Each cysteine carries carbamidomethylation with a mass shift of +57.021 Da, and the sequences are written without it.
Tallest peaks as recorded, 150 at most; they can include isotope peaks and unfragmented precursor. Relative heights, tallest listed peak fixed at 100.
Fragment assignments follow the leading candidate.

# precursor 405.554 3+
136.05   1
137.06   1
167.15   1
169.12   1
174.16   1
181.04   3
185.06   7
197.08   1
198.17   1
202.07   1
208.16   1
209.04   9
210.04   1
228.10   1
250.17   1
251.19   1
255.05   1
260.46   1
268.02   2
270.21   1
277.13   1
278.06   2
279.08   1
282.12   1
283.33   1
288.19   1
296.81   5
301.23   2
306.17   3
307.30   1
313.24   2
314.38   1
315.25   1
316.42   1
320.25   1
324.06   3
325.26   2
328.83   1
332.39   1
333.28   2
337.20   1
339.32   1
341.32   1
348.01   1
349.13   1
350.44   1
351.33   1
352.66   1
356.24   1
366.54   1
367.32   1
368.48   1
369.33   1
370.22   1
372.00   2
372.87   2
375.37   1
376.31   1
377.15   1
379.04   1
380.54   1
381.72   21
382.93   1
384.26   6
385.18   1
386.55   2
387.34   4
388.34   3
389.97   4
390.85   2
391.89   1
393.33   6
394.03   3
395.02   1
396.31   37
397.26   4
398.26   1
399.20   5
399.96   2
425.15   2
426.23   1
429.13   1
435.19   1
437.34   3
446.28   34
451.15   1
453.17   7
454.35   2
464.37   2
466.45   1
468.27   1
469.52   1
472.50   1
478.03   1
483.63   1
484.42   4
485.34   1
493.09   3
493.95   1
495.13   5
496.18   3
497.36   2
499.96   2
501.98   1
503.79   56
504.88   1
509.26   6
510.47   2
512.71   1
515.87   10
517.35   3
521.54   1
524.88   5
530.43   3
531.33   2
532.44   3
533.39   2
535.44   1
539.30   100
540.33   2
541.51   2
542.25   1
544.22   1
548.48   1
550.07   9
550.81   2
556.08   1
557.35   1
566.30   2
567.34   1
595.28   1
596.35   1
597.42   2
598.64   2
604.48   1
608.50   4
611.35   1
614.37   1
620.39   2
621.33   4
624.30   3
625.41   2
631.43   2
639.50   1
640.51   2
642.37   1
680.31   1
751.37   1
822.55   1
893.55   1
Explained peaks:
539.30	y9^2
503.79	y8^2
446.28	y7^2 or y3-18
381.72	y6^2
515.87	b9^2
209.04	b2
453.17	b4
185.06	y1
324.06	b3
181.04	a2
566.30	b5
454.35	b4+i
567.34	b5+i
Best hit: HADELNAIR(+10)R(+10), very strong
Chemical formula: C37[13C]12H83N11[15N]8O16 | Calculated mass: 1213.6431 Da | Bonds covered: 6 of 9 | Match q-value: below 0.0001 | Protein match: Transcriptional repressor NrdR (nrdR, A6QHL9) | Residues: 18-27 | Precursor neutral mass: 1213.640 Da | Order not shown by the fragments: N6-R9

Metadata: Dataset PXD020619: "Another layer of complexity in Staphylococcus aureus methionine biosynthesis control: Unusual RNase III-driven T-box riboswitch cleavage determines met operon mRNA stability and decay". Sample source (organism): Staphylococcus aureus subsp. aureus str. Newman. The digesting enzyme was trypsin. Fragmentation = CID. Fragment m/z values are accurate only to about 0.5.